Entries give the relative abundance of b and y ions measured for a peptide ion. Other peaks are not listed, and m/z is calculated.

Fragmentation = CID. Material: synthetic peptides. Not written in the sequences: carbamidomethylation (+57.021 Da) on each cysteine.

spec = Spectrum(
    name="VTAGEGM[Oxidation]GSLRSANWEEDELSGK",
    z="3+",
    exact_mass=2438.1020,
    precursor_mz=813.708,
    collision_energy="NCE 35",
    mass=[267.150, 272.160, 291.166, 329.182, 389.185, 404.250, 453.706, 458.225, 515.246, 533.293, 538.264, 546.746, 581.780, 603.767, 617.298, 639.286, 648.320, 662.281, 674.320, 682.802, 719.303, 760.852, 767.359, 777.362, 806.335, 817.394, 831.881, 860.910, 889.421, 896.402, 906.405, 919.419, 953.915, 962.939, 991.450, 1018.437, 1055.971, 1074.979, 1075.520, 1084.482, 1092.484, 1118.495, 1120.000, 1147.005, 1162.552, 1170.524, 1206.527, 1233.589, 1277.564, 1347.632, 1364.596, 1520.698, 1533.711, 1633.782, 1791.797, 1924.870],
    abundance=[0.1, 0.5, 2.1, 1.0, 0.2, 2.2, 0.3, 3.2, 1.8, 4.5, 3.7, 2.1, 1.4, 3.1, 5.5, 0.3, 4.7, 2.6, 8.0, 1.1, 1.1, 8.1, 8.1, 13.2, 0.5, 0.5, 3.2, 2.7, 25.6, 1.4, 14.1, 2.3, 4.8, 11.6, 62.9, 2.3, 15.7, 5.6, 5.6, 55.8, 10.2, 2.2, 100.0, 1.1, 3.0, 11.1, 12.4, 2.4, 2.4, 1.3, 2.0, 0.1, 0.1, 0.1, 0.1, 0.1],
    ann=["y5 2+", "b3", "y3", "b4", "y7 2+", "y4", "y8 2+", "b5", "b6", "y5", "b11 2+", "y9 2+", "b12 2+", "y10 2+", "b13 2+", "y11 2+", "y6", "b7", "b14 2+", "y12 2+", "b8", "y13 2+", "b15 2+", "y7", "b9", "y14 2+", "b16 2+", "y15 2+", "y16 2+", "b17 2+", "y8", "b10", "b18 2+", "y17 2+", "y18 2+", "b19 2+", "y19 2+", "b20 2+", "b11", "y20 2+", "y9", "b21 2+", "y21 2+", "b22 2+", "b12", "y22 2+", "y10", "b13", "y11", "b14", "y12", "y13", "b15", "y14", "b17", "y17"]
)

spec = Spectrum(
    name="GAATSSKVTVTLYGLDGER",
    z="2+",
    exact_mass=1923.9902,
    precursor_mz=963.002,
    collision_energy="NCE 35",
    mass=[301.151, 304.162, 361.183, 388.183, 402.217, 475.215, 476.210, 502.275, 512.259, 589.294, 603.310, 612.317, 640.348, 646.315, 661.851, 668.859, 702.378, 725.899, 769.415, 782.914, 803.426, 809.379, 811.425, 812.931, 863.455, 875.947, 898.973, 902.494, 922.463, 1003.542, 1023.511, 1116.626, 1122.579, 1223.627, 1279.689, 1322.695, 1336.711, 1450.790, 1537.822, 1564.822, 1621.843, 1624.854, 1750.886, 1796.939],
    abundance=[1.2, 0.8, 30.3, 1.7, 0.4, 7.6, 5.5, 1.0, 1.2, 6.4, 10.9, 1.4, 2.7, 33.6, 2.0, 1.6, 45.1, 6.8, 7.5, 2.1, 18.2, 44.8, 8.1, 4.8, 17.9, 4.2, 18.3, 41.4, 43.0, 6.3, 83.3, 15.7, 34.9, 100.0, 17.6, 75.7, 4.4, 16.4, 6.5, 25.8, 0.3, 3.8, 6.2, 0.9],
    ann=["b4", "y2", "y3", "b5", "b9 2+", "b6", "y4", "b11 2+", "y9 2+", "y5", "b7", "y11 2+", "b13 2+", "y6", "y12 2+", "b14 2+", "b8", "y13 2+", "y14 2+", "b16 2+", "b9", "y7", "b17 2+", "y15 2+", "y16 2+", "b18 2+", "y17 2+", "b10", "y8", "b11", "y9", "b12", "y10", "y11", "b13", "y12", "b14", "y13", "y14", "b16", "b17", "y15", "b18", "y17"]
)

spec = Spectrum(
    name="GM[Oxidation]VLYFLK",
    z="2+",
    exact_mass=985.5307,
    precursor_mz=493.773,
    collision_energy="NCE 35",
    mass=[147.113, 205.064, 260.197, 304.133, 342.210, 391.744, 407.265, 417.217, 465.262, 570.329, 580.280, 683.413, 727.348, 782.481, 840.432],
    abundance=[2.9, 36.5, 5.6, 32.8, 0.1, 1.2, 20.2, 22.2, 6.6, 40.6, 12.2, 87.1, 6.7, 100.0, 17.7],
    ann=["y1", "b2", "y2", "b3", "y5 2+", "y6 2+", "y3", "b4", "y7 2+", "y4", "b5", "y5", "b6", "y6", "b7"]
)

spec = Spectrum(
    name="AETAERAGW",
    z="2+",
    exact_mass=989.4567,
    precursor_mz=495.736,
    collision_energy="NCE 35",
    mass=[201.087, 205.097, 245.132, 262.119, 302.135, 329.661, 333.156, 345.172, 365.180, 373.172, 393.691, 395.696, 460.217, 489.257, 502.214, 618.299, 658.315, 689.337, 729.353, 786.374, 790.384, 919.427],
    abundance=[36.6, 17.8, 0.3, 18.7, 16.0, 0.6, 13.5, 2.2, 0.1, 8.5, 1.7, 48.4, 2.4, 14.1, 0.5, 38.4, 19.0, 32.6, 25.0, 25.7, 100.0, 0.4],
    ann=["b2", "y1", "y4 2+", "y2", "b3", "b6 2+", "y3", "y6 2+", "b7 2+", "b4", "b8 2+", "y7 2+", "y8 2+", "y4", "b5", "y5", "b6", "y6", "b7", "b8", "y7", "y8"]
)